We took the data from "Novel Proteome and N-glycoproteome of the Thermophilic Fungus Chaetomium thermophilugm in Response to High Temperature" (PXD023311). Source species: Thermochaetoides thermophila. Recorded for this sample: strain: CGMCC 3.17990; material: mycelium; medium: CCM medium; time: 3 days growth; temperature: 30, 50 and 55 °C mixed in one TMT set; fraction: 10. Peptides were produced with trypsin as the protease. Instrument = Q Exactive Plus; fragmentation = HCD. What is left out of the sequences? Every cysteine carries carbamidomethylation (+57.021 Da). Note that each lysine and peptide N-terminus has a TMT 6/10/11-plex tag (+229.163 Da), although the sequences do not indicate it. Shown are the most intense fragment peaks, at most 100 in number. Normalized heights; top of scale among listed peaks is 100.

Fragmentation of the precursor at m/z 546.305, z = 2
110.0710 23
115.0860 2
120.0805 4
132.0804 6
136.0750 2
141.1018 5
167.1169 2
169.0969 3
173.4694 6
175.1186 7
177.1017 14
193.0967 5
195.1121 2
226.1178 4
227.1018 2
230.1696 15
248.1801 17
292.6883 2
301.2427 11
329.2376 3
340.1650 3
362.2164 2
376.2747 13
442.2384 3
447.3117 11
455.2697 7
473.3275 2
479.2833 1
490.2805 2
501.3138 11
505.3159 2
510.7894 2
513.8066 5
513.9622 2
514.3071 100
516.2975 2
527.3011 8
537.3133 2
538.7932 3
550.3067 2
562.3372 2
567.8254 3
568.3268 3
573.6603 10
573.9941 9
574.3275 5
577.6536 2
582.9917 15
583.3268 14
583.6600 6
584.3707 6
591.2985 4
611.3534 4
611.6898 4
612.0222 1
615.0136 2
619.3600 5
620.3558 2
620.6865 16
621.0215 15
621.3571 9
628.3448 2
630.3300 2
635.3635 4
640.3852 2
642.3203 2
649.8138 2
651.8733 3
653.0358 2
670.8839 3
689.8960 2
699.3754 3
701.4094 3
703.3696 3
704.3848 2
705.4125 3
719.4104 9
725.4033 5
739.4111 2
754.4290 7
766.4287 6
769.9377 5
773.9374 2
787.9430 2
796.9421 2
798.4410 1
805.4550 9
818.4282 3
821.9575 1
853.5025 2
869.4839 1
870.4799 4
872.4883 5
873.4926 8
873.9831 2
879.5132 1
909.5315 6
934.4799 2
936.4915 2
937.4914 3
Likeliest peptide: VM[Oxidation]DLNVR
Confidence: very likely
Modifications: oxidation on M2 | Molecular formula: C43[13C]4H83N12[15N]O14S | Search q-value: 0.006 | Source protein: Reductase-like protein (CTHT_0068090, G0SGZ3) | Residues: 127-133 | Order taken from the database: M2-D3
Peak assignments:
* 514.3071 = p-CH4SO 2+
* 230.1696 = whole tag
* 301.2427 = a1
* 501.3138 = y4
* 527.3011 = b3-CH4SO
* 175.1186 = y1
* 754.4290 = b5-CH4SO
* 591.2985 = b3
* 699.3754 = y6-CH4SO
* 329.2376 = b1
* 818.4282 = b5
* 853.5025 = b6-CH4SO
* 640.3852 = b4-CH4SO
* 704.3848 = b4